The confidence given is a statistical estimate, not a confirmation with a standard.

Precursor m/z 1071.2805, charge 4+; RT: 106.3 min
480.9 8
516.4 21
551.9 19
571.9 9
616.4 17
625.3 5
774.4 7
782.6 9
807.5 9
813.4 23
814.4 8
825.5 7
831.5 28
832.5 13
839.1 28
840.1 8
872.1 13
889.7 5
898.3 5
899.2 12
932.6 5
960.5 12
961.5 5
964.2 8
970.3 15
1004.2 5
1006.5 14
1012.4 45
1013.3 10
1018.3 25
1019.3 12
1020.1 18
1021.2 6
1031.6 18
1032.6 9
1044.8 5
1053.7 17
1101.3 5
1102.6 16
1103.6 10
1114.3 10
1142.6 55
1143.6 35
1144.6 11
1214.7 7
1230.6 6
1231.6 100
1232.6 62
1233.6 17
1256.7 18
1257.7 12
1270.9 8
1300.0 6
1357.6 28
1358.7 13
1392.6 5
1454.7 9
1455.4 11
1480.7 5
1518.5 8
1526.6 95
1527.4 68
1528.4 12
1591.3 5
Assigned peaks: 480.9 [b5²⁺] | 516.4 [b6²⁺] | 551.9 [b7²⁺] | 571.9 [y11²⁺] | 616.4 [b8²⁺] | 774.4 [y7] | 807.5 [b12²⁺] | 813.4 [b4] | 831.5 [y8] | 832.5 [y8 isotope] | 872.1 [b13²⁺] | 932.6 [a5] | 960.5 [b5] | 961.5 [b5 isotope] | 964.2 [y18²⁺] | 1031.6 [b6] | 1032.6 [b6 isotope] | 1102.6 [b7] | 1103.6 [b7 isotope] | 1114.3 [y21²⁺] | 1142.6 [y11] | 1143.6 [y11 isotope] | 1231.6 [b8] | 1232.6 [b8 isotope] | 1256.7 [y12] | 1257.7 [y12 isotope] | 1270.9 [y24²⁺] | 1357.6 [y13] | 1358.7 [y13 isotope] | 1392.6 [y26²⁺] | 1526.6 [y29²⁺]
Best match: (tmtpro)-VMYDFAAEPGNNELTVNEGEIITITNPDVGGGWLEGR
ID confidence: 90%
Molecular formula: C182[13C]7H290N46[15N]2O63S
Monoisotopic mass: 4281.0861 Da
Bond coverage: 15 of 36
Protein: Sorting nexin-9 (SNX9, Q9Y5X1)
Order not shown by the fragments: V1-D4, P9-N11, L14-V16, N17-G19, E20-I24, P27-V29, G31-R37

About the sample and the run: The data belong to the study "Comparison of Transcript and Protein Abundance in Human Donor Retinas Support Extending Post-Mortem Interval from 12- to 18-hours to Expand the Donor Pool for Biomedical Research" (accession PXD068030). The sample comes from Homo sapiens. The sample: material: retina (macular punch inferior to fovea); mixed in multiplex: post-mortem interval 12 h and 18 h, 7 donors; fraction: high pH fraction 23% acetonitrile. Digested with trypsin. Instrument: Orbitrap Eclipse, CID. The fragment scans are low resolution (about ±0.5 m/z).